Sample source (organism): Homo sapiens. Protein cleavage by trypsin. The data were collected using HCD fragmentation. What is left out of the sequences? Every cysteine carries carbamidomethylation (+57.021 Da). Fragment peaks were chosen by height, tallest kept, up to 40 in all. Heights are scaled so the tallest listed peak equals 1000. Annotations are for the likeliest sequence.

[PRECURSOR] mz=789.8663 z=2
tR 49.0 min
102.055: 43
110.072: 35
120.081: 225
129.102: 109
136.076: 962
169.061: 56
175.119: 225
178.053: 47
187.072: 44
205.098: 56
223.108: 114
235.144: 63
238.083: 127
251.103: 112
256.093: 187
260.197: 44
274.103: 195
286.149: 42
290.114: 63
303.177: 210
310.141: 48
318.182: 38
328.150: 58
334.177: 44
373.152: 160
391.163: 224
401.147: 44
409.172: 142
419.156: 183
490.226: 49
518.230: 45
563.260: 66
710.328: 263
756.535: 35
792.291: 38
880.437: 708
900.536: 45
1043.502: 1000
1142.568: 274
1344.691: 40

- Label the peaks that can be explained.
  102.055: a(1) | 120.081: immonium F | 136.076: immonium Y | 169.061: b(2)-H2O | 175.119: y(1) | 187.072: b(2) | 223.108: int(SY-CO) | 251.103: int(SY) | 256.093: b(3)-H2O | 274.103: b(3) | 286.149: y(3)-NH3 | 303.177: y(3) | 318.182: int(GLF) | 334.177: int(YGL) | 419.156: b(4)-H2O | 518.230: b(5)-H2O | 563.260: y(5) | 710.328: y(6) | 880.437: y(8) | 1043.502: y(9) | 1142.568: y(10)

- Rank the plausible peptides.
  EGSYVYGLFMEGAR (prob. 99%)

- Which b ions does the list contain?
  b2 and b3.

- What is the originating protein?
  Dynein axonemal heavy chain 17 (DNAH17, Q9UFH2), residues 4370 to 4383.